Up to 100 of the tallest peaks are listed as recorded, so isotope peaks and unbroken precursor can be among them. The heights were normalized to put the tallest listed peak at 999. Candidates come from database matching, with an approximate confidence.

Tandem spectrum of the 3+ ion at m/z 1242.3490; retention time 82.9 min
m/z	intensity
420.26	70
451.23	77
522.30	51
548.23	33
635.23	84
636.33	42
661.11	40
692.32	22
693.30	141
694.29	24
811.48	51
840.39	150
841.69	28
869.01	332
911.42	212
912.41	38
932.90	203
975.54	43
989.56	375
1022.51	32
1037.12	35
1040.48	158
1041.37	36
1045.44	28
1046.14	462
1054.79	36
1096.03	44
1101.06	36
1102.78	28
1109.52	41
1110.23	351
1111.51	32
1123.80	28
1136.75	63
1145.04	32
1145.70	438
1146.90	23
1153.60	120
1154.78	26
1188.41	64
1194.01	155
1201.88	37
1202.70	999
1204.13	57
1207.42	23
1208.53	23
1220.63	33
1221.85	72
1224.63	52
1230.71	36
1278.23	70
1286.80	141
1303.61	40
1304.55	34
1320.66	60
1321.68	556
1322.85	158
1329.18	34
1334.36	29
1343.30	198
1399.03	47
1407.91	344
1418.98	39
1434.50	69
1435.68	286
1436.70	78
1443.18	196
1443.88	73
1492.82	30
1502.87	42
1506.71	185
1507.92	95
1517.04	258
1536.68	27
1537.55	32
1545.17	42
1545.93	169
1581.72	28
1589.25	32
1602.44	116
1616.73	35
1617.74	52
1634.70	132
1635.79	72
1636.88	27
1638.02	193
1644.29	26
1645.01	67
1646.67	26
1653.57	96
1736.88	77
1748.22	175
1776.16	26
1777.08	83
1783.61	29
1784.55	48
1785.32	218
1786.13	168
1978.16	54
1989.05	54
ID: [+304.2071]-DQSPGK[+304.2071]GTLEDQIIQANPALEAFGNAK[+304.2071]
Confidence in the match: almost certain
Other possibilities: none
Modifications: a TMTpro tag on the N-terminus, a TMTpro tag on K6 and a TMTpro tag on K27
Molecular formula: C145[13C]21H269N37[15N]6O52
Monoisotopic mass: 3724.0253 Da
Precursor error: -0.0 ppm
Share of listed intensity explained: 76%
Bond coverage: 20 of 26
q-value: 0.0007
Protein match: Myosin-7 (MYH7, P12883)
Taxon: Homo sapiens
Stretches of unproven order: P4-L9, G24-N25
Assignments: 420.26 = b1, 451.23 = y1, 522.30 = y2, 548.23 = b2, 635.23 = b3, 693.30 = y4, 694.29 = y4 iso1, 811.48 = b10²⁺, 840.39 = y5, 869.01 = b11²⁺, 911.42 = y6, 912.41 = y6 iso1, 932.90 = b12²⁺, 989.56 = b13²⁺, 1022.51 = y7-H2O, 1040.48 = y7, 1041.37 = y7 iso1, 1046.14 = b14²⁺, 1101.06 = b15-H2O²⁺, 1110.23 = b15²⁺, 1145.70 = b16²⁺, 1153.60 = y8, 1154.78 = y8 iso1, 1194.01 = b17-NH3²⁺ or b17-H2O²⁺, 1202.70 = b17²⁺, 1224.63 = y9, 1286.80 = b19²⁺, 1303.61 = y10-H2O, 1304.55 = y10-H2O iso1, 1321.68 = y10, 1322.85 = y10 iso1, 1343.30 = b20²⁺, 1407.91 = b21²⁺, 1435.68 = y11, 1436.70 = y11 iso1, 1443.18 = b22²⁺, 1492.82 = b9, 1506.71 = y12, 1517.04 = b23²⁺, 1545.93 = y24²⁺, 1589.25 = y25²⁺, 1602.44 = b25²⁺, 1617.74 = y13-NH3, 1634.70 = y13, 1635.79 = y13 iso1, 1638.02 = b26²⁺, 1653.57 = y26²⁺, 1736.88 = b11, 1989.05 = y16

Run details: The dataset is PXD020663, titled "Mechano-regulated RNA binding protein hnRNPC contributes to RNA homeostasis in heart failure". In terms of species, the sample is from Homo sapiens. The study asks how extracellular matrix remodelling in heart failure changes the RNA-binding protein hnRNPC, its localisation to the sarcomeric Z-disk, and alternative splicing. The proteomics part uses hnRNPC immunoprecipitation and TMT-labelled quantitative proteomics. Enzyme used for proteolysis: trypsin. Mass spectrometer: Orbitrap Fusion Lumos. Fragmentation method: CID. Fragment m/z values are accurate only to about 0.5.